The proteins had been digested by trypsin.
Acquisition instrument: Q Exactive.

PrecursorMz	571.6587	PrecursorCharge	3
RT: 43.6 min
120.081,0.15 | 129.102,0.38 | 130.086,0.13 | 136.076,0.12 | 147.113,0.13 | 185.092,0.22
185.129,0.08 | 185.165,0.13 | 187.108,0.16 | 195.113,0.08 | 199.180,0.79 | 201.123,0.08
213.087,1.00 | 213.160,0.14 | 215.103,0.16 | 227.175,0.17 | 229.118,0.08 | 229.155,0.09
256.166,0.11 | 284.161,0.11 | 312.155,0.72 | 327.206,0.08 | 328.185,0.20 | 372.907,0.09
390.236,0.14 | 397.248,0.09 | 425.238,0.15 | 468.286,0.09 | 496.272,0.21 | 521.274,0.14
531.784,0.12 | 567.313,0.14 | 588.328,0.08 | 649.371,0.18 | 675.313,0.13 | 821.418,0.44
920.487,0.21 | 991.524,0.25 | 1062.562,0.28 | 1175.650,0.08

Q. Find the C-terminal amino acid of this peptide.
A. That is lysine (K).

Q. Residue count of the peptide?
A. Residues: 17.

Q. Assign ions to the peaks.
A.
147.113  y1
390.236  y4
521.274  y5
649.371  y6
821.418  y8
920.487  y9
991.524  y10
1062.562  y11
531.784  y11^2+
1175.650  y12
588.328  y12^2+
496.272  y15^3+
227.175  b2
129.102  y1-H2O
130.086  y1-NH3
229.155  y2-NH3
187.108  y4-NH3^2+
199.180  a2
185.092  int. PD-CO
185.129  int. LA
185.165  int. VL-CO
213.087  int. PD
213.160  int. VL
215.103  int. DV
256.166  int. LAA
312.155  int. PDV
328.185  int. DVL
425.238  int. LPDV
567.313  int. PDVLAA

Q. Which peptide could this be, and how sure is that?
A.
- LLPDVLAAVGDKMSGVK (0.99)